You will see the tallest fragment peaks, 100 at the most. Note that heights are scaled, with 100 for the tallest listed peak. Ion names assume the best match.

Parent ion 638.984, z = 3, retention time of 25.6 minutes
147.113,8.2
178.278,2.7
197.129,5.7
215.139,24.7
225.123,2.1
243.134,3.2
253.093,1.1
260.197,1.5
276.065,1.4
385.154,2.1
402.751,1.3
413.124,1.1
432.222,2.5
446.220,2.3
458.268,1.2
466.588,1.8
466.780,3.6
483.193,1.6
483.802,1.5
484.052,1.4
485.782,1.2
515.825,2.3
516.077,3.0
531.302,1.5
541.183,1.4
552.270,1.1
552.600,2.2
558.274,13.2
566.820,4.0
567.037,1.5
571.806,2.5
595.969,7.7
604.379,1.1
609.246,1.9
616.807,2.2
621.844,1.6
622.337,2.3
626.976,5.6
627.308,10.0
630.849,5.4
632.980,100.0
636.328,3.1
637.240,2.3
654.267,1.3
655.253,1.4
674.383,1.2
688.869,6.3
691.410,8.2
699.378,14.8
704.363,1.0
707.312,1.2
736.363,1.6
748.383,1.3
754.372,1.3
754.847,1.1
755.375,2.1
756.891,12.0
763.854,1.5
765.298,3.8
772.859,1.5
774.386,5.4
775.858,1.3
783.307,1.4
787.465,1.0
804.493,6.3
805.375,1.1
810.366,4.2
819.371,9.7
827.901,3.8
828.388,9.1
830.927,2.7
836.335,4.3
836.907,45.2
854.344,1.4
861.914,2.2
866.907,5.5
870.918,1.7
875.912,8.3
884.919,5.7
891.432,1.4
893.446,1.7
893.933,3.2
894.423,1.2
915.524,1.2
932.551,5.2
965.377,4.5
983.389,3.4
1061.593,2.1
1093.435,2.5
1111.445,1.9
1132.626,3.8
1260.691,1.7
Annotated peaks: 147.113 = y1, 215.139 = a2, 225.123 = b2-H2O, 243.134 = b2, 253.093 = DH internal, 260.197 = y2, 276.065 = C[+57.0215]D internal, 385.154 = b3-H2O, 402.751 = y7++, 413.124 = C[+57.0215]DH internal, 432.222 = SRTS internal, 458.268 = y8-NH3++, 466.780 = y8++, 483.193 = b8-H2O++, 531.302 = y9++, 541.183 = C[+57.0215]DHQ internal, 558.274 = y14+++, 566.820 = y10++, 595.969 = y15+++, 604.379 = y5, 621.844 = y11-H2O++, 622.337 = y11-NH3++, 630.849 = y11++, 632.980 = precursor-H2O+++, 637.240 = b5-H2O, 655.253 = b5, 674.383 = y6-NH3, 691.410 = y6, 699.378 = y12++, 748.383 = y13-NH3++, 756.891 = y13++, 765.298 = b6-H2O, 775.858 = b13-H2O++, 783.307 = b6, 787.465 = y7-NH3, 804.493 = y7, 819.371 = b14-H2O++, 827.901 = y14-H2O++, 836.335 = b7-H2O, 836.907 = y14++, 854.344 = b7, 875.912 = b15-H2O++, 884.919 = b15++, 893.446 = y15++, 915.524 = y8-NH3, 932.551 = y8, 965.377 = b8-H2O, 983.389 = b8, 1061.593 = y9, 1093.435 = b9-H2O, 1111.445 = b9, 1132.626 = y10, 1260.691 = y11
Leading candidate: EIC[+57.0215]DHQAEQLSRTSLK
Assignment confidence: high
Modified residues: carbamidomethylation on C3; Calculated mass: 1913.9265 Da; Intensity explained: 77%; Bonds covered: 13 of 15; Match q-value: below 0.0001; Protein: Cytospin-B (SPECC1, Q5M775); Residues: 631-646; Observed mass: 1913.930 Da

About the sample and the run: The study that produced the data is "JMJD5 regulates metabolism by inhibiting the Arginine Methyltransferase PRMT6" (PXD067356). Species in the dataset: Homo sapiens and Mus musculus. The sample: genotype: JMJD5 catalytically dead mutant. Digested with trypsin. These are HCD spectra acquired on Orbitrap Fusion Lumos.